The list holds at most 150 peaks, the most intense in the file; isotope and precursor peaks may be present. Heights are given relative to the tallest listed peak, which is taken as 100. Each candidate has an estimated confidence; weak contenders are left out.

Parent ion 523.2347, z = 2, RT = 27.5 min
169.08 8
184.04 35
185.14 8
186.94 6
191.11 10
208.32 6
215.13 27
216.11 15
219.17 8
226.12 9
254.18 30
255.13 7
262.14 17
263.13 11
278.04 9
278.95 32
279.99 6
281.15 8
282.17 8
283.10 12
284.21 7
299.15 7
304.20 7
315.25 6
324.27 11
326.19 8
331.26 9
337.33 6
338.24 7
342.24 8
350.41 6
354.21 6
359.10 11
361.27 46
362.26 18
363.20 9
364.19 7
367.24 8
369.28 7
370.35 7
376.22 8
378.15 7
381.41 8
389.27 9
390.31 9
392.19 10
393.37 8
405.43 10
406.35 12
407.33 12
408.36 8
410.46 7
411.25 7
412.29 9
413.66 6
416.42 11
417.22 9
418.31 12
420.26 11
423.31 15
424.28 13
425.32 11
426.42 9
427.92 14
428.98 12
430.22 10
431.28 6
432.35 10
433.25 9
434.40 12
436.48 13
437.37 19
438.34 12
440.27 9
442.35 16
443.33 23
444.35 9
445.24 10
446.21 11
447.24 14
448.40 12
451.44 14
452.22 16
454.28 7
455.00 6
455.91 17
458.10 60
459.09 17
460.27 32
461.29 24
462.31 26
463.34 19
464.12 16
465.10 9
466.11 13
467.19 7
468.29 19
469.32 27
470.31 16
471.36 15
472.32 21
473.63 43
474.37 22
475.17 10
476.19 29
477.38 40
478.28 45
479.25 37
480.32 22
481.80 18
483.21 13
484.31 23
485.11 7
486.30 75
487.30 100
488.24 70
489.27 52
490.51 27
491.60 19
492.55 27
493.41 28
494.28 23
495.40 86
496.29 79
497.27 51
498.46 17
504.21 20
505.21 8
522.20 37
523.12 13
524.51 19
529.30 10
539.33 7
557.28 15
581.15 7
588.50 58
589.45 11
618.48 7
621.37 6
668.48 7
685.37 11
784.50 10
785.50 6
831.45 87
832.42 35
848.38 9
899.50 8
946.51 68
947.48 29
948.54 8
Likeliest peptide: VDY[Phospho]VQVDK (0.99)
Modified residues: phosphorylation on Y3 | Monoisotopic mass: 1044.4529 Da | Matched intensity: 20% | Cleavages seen: 7 of 7 | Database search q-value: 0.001 | From protein: GRB2-associated-binding protein 2 (GAB2, Q9UQC2) | Residues: 641-648 | Order not shown by the fragments: none
Annotated peaks: 215.13 b2 | 262.14 y2 | 361.27 y3 | 440.27 b3-H2O | 458.10 b3 | 459.09 b3 isotope | 473.63 y7^2+ | 539.33 b4-H2O | 557.28 b4 | 588.50 y5 | 589.45 y5 isotope | 685.37 b5 | 784.50 b6 | 785.50 b6 isotope | 831.45 y6 | 832.42 y6 isotope | 899.50 b7 | 946.51 y7 | 947.48 y7 isotope

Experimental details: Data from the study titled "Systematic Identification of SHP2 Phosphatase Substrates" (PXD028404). Species sampled: Homo sapiens. The proteins were cleaved with trypsin. Fragmentation was carried out by CID, with LTQ Orbitrap Velos as the instrument. Expect fragment mass errors of up to 0.5 m/z.